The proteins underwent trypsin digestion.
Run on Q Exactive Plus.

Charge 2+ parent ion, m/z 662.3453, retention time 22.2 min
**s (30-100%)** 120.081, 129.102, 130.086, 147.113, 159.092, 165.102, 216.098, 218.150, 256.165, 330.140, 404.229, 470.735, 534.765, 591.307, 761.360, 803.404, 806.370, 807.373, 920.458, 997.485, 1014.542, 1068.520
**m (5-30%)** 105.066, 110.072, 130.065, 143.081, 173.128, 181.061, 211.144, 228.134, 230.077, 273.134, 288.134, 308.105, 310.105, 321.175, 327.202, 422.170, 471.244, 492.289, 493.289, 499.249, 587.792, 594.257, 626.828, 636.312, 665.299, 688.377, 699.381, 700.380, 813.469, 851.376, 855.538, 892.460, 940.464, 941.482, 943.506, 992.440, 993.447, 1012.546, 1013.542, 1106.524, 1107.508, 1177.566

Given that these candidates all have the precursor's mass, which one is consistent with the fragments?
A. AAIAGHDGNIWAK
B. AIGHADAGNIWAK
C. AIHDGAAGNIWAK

Option A.

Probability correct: 99%
Fragment ions:
147.113,y1 +K
218.150,y2 +A
404.229,y3 +W
688.377,y6 +GNI
803.404,y7 +D
940.464,y8 +H
470.735,y8^2
997.485,y9 +G
499.249,y9^2
1068.520,y10 +A
534.765,y10^2
591.307,y11^2 +I
626.828,y12^2 +A
143.081,b2 +AA
256.165,b3 +I
327.202,b4 +A
636.312,b7 +GHD
807.373,b9 +GN
920.458,b10 +I
1177.566,b12 +WA
129.102,y1-H2O
130.086,y1-NH3
892.460,a10
228.134,internal NI
110.072,imm. H
159.092,imm. W